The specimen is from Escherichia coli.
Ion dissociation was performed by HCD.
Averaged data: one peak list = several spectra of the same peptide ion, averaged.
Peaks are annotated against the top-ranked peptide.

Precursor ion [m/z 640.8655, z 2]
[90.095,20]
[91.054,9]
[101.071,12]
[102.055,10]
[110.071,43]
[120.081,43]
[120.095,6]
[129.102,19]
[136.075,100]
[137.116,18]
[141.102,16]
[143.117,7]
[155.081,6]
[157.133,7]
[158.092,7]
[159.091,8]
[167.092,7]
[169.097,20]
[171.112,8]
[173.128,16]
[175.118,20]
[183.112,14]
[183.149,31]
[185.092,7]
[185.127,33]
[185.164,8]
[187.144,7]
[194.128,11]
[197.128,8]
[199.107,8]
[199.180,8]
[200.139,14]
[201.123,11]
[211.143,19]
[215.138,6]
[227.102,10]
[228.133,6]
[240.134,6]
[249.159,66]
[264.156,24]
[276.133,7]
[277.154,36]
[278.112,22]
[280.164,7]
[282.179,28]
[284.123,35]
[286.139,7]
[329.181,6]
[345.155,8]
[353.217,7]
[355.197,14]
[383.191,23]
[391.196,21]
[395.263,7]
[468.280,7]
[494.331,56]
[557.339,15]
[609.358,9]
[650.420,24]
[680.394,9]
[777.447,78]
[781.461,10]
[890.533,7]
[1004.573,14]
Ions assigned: y(1) +R[Label:13C(6)15N(4)] at 185.13, y(2) +P at 282.18, y(3) +L at 395.26, y(4) +V at 494.33, y(5) +D at 609.36, y(6) +A at 680.39, y(7) +P at 777.45, y(8) +L at 890.53, y(9) +N at 1004.57, b(2) +LY at 277.15, b(3) +N at 391.20, a(2) at 249.16, int(PA-CO) at 141.10, int(PA) at 169.10, int(LP-CO) at 183.15, int(NL-CO) at 200.14, int(LP) at 211.14, int(NL) at 228.13, int(YN) at 278.11, int(PAD) at 284.12, int(ADV) at 286.14, int(PADV) at 383.19, imm Y at 136.08
Plausible peptides:
1. LYNLPADVLPR[Label:13C(6)15N(4)], 99%
Elemental formula: C53[13C]6H95N11[15N]4O16 | Calculated mass: 1279.7164 Da | Matched intensity: 57% | Bonds covered: 9 of 10 | Protein: Intermembrane phospholipid transport system binding protein MlaB (mlaB, P64602) | Protein positions: 87-97 | Organism: Escherichia coli